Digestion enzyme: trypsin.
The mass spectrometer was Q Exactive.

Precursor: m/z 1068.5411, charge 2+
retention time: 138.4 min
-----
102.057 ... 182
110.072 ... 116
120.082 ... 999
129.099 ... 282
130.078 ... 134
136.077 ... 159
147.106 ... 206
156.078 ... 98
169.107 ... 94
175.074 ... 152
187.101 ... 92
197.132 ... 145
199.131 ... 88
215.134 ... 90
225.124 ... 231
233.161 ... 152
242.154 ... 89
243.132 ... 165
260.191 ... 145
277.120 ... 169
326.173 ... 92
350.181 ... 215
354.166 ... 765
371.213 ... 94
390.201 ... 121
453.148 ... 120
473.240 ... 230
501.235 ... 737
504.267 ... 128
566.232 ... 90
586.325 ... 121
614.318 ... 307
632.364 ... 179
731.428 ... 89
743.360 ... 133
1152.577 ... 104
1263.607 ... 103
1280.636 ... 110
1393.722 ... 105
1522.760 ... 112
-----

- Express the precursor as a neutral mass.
  It is 2135.068 Da, since (m/z − 1.00728) × 2 gives that value.

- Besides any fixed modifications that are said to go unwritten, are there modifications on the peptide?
  Yes, the peptide bears cyclisation to pyroglutamate on the N-terminus.

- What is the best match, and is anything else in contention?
  [Gln->pyro-Glu]-QLEFIEIQEEYVKDELK
Chance of being right: 99%
Alternatives: none in contention

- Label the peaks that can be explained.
  immonium F at 120.082; b3 at 354.166; b4 at 501.235; b5 at 614.318; b2 at 225.124; a4 at 473.240; y5 at 632.364; int(EF) at 277.120; int(LE) at 243.132; immonium Y at 136.077; b6 at 743.360; y4 at 504.267; int(LEF) at 390.201; a5 at 586.325; y12 at 1522.760; y10 at 1280.636; y11 at 1393.722; y9 at 1152.577; y10-NH3 at 1263.607; a3 at 326.173; y6 at 731.428